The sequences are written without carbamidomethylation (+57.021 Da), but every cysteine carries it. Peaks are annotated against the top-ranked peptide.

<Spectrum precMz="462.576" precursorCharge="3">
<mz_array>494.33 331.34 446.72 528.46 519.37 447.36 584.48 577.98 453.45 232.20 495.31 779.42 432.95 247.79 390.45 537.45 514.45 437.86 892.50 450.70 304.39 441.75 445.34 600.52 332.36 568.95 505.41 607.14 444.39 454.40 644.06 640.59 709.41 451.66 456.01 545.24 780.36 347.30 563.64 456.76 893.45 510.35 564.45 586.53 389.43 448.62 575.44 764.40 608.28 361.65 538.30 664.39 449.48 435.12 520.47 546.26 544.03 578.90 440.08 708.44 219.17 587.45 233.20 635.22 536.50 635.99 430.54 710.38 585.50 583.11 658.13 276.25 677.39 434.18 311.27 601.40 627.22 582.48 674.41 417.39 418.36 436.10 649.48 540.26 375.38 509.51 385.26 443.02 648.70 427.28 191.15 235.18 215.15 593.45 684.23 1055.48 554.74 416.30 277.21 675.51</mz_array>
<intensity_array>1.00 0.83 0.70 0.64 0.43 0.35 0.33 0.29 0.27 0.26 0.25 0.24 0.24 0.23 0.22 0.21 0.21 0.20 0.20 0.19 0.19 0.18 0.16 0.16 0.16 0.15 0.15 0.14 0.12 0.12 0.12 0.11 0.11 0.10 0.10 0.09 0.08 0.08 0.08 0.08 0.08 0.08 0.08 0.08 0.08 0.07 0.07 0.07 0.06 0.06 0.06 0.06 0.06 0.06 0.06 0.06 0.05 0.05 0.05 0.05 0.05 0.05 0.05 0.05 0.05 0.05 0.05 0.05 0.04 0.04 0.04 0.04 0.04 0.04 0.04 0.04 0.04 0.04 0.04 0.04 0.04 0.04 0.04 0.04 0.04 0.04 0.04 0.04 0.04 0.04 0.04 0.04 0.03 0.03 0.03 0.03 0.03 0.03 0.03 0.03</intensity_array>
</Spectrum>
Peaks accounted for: {"232.20": "y(2) +GR", "331.34": "y(3) +V", "494.33": "y(4) +Y", "247.79": "y(4)^2+", "304.39": "y(5)^2+ +L", "584.48": "y(10)^2+", "219.17": "b(2) +AF", "347.30": "b(3) +K", "664.39": "b(6) +TDT", "779.42": "b(7) +D", "390.45": "b(7)^2+", "892.50": "b(8) +L", "446.72": "b(8)^2+", "1055.48": "b(9) +Y", "528.46": "b(9)^2+", "577.98": "b(10)^2+ +V", "215.15": "y(2)-17", "545.24": "b(5)-18", "437.86": "b(8)-18^2+", "519.37": "b(9)-18^2+", "568.95": "b(10)-18^2+", "191.15": "a(2)", "495.31": "y(4) iso1", "780.36": "b(7) iso1", "893.45": "b(8) iso1"}
Putative peptide: AFKTDTDLYVGR - 0.90
Molecular formula: C62H96N16O20
Calculated monoisotopic mass: 1384.6987 Da
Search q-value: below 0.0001
Observed mass: 1384.706 Da
Residues whose order the peaks leave open: A1-F2, T4-T6, G11-R12

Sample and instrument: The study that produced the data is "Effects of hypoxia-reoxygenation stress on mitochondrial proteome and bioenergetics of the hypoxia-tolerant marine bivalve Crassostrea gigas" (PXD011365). The specimen is from Magallana gigas. The peptides result from digestion with trypsin. Low-resolution MS/MS; allow 0.5 m/z on fragment masses.